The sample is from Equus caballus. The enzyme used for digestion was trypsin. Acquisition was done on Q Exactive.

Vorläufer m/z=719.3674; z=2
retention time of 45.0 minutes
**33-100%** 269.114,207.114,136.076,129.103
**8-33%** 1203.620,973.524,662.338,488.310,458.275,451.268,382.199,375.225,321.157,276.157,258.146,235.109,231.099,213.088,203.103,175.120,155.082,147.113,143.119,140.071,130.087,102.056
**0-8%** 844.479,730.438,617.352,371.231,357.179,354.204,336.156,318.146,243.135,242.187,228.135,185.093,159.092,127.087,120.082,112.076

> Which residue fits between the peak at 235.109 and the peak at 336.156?
Gap: 101.047 | Match: threonine (T) | Residue mass: 101.048

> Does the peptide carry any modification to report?
No reportable modification.

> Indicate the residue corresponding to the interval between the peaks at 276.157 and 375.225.
Taking the difference yields 99.068, in agreement with valine (V), residue mass 99.068.

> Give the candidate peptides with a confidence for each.
AYTEENLELVEK
Reliability: fairly high
Not ruled out: none in contention

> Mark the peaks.
imm. Y 136.076, a2 207.114, y1-H2O 129.103, b2 235.109, int. TE-CO 203.103, y1 147.113, y4 488.310, y2 276.157, y2-H2O 258.146, y1-NH3 130.087, int. TE-H2O 213.088, int. TE 231.099, y10 1203.620, y8 973.524, y3 375.225, imm. E 102.056, b3-H2O 318.146, y7 844.479, y5 617.352, int. NL 228.135, y6 730.438, b3 336.156, int. ENL 357.179, int. LE 243.135

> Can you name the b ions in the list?
b2 and b3.

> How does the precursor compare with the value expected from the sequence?
From the calculated m/z, 719.3590, an error of +11.6 ppm follows.